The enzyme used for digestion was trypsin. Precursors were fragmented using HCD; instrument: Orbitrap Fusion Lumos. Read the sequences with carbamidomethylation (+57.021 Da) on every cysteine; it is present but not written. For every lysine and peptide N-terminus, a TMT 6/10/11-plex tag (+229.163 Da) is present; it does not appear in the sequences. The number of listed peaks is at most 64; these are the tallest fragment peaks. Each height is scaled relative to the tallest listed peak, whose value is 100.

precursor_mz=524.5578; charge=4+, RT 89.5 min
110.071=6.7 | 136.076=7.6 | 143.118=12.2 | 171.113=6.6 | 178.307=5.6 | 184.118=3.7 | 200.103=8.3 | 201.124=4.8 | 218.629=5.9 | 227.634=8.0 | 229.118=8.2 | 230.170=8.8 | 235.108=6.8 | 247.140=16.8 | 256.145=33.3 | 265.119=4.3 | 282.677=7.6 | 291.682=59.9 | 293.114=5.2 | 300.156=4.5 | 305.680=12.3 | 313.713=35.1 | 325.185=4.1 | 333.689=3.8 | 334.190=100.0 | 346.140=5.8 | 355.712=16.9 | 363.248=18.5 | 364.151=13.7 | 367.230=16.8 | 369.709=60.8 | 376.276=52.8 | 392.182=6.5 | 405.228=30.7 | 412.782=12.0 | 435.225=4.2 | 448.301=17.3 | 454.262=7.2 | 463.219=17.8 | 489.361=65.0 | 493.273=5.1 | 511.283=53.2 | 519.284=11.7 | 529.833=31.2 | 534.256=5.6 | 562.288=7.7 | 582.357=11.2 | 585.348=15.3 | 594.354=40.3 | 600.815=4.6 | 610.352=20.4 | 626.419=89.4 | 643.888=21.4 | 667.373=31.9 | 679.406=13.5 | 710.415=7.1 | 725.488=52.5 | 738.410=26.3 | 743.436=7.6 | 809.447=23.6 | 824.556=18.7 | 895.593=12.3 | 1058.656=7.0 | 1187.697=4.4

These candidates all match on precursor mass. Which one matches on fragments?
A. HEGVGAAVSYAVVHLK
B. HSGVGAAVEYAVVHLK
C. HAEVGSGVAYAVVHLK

HSGVGAAVEYAVVHLK, choice B. Matched b and y ions per candidate: 16 for A, 33 for B and 17 for C.

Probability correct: 0.99
Interpreted peaks: 376.276 y1; 489.361 y2; 626.419 y3; 313.713 y3++; 725.488 y4; 363.248 y4++; 824.556 y5; 412.782 y5++; 895.593 y6; 448.301 y6++; 1058.656 y7; 529.833 y7++; 1187.697 y8; 594.354 y8++; 643.888 y9++; 679.406 y10++; 743.436 y12++; 367.230 b1; 184.118 b1++; 454.262 b2; 227.634 b2++; 511.283 b3; 256.145 b3++; 610.352 b4; 305.680 b4++; 667.373 b5; 334.190 b5++; 738.410 b6; 369.709 b6++; 809.447 b7; 405.228 b7++; 519.284 b9++; 600.815 b10++; 585.348 y8-H2O++; 218.629 b2-H2O++; 493.273 b3-H2O; 247.140 b3-H2O++; 325.185 b5-H2O++; 582.357 a4; 710.415 a6; 143.118 internal AV-CO; 171.113 internal AV; 200.103 internal GAA; 201.124 internal VE-CO; 229.118 internal VE; 235.108 internal YA; 265.119 internal EY-CO; 293.114 internal EY; 300.156 internal AVE; 346.140 internal EYA-H2O; 364.151 internal EYA; 392.182 internal VEY; 463.219 internal AVEY; 110.071 H immonium; 136.076 Y immonium; 230.170 intact tag